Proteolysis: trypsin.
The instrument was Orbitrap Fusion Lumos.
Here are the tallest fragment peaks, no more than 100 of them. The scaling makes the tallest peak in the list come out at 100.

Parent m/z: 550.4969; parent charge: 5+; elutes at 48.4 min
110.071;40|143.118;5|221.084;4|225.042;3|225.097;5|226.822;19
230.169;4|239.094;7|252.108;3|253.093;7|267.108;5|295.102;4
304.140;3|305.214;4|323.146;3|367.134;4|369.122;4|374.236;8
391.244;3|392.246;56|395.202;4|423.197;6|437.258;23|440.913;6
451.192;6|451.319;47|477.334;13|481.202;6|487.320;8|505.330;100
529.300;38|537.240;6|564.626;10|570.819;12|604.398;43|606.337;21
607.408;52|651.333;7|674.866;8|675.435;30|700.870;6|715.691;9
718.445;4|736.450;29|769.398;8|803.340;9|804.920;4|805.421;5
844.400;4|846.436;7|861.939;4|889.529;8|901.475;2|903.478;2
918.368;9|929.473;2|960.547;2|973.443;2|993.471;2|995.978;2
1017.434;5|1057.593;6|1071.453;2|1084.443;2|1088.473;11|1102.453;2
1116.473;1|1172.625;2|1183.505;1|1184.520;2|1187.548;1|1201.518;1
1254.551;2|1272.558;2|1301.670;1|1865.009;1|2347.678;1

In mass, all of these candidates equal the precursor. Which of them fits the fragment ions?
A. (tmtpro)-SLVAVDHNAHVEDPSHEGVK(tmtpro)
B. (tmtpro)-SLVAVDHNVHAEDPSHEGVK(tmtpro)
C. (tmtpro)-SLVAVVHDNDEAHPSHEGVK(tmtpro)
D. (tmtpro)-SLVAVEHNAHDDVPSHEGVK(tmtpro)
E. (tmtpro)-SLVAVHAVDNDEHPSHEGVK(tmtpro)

(tmtpro)-SLVAVDHNAHVEDPSHEGVK(tmtpro), listed as A. b and y ion matches: 25 for A, 21 for B, 14 for C, 14 for D and 14 for E.

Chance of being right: 0.99
Labelled peaks:
* 451.319 = y1 +K(tmtpro)
* 607.408 = y3 +GV
* 736.450 = y4 +E
* 437.258 = y5^2 +H
* 960.547 = y6 +S
* 1057.593 = y7 +P
* 529.300 = y7^2
* 1172.625 = y8 +D
* 1301.670 = y9 +E
* 651.333 = y9^2
* 700.870 = y10^2 +V
* 769.398 = y11^2 +H
* 804.920 = y12^2 +A
* 861.939 = y13^2 +N
* 715.691 = y17^3
* 392.246 = b1 +(tmtpro)-S
* 505.330 = b2 +L
* 604.398 = b3 +V
* 675.435 = b4 +A
* 889.529 = b6 +VD
* 570.819 = b8^2 +HN
* 606.337 = b9^2 +A
* 674.866 = b10^2 +H
* 846.436 = b13^2 +VED
* 564.626 = b13^3
* 718.445 = y4-H2O
* 487.320 = b2-H2O
* 929.473 = b15-H2O^2
* 477.334 = a2
* 225.097 = int SH
* 252.108 = int HN
* 253.093 = int DH
* 267.108 = int HE
* 323.146 = int HNA
* 367.134 = int DHN
* 423.197 = int AVDH
* 451.192 = int PSHE
* 481.202 = int HVED
* 110.071 = H immonium
* 305.214 = intact tag
* 805.421 = y12^2 isotope